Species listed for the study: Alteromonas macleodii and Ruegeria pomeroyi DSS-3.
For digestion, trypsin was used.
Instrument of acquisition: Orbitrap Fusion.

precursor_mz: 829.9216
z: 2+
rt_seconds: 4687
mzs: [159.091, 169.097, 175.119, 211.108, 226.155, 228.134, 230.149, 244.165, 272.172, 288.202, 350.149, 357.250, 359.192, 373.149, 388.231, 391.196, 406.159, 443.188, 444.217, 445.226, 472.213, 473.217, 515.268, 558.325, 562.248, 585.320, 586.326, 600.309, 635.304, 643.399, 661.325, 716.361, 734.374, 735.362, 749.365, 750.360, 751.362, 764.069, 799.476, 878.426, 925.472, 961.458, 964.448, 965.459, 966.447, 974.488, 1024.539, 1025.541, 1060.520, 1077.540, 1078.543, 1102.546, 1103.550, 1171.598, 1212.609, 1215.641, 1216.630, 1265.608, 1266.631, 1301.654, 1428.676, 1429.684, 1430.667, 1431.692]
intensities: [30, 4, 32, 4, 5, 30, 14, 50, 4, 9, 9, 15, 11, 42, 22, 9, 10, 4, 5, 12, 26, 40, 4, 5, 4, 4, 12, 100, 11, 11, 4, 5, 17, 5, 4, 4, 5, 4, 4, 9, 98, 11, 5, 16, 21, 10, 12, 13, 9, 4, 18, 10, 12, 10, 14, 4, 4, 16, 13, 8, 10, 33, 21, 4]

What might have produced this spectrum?
TKEEFVPIDPDNVR, 0.99

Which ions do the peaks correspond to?
y1 175.12
y3 388.23
y5 600.31
y8 925.47
y9 1024.54
y10 1171.60
y12 1429.68
b2 230.15
b3 359.19
b5 635.30
b6 734.37
b6-H2O 716.36
internal-EEF 406.16
y9+i 1025.54

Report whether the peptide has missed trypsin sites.
Yes, 1; the enzyme did not cut after K2.

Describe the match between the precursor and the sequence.
-1.5 ppm, based on a calculated m/z of 829.9229.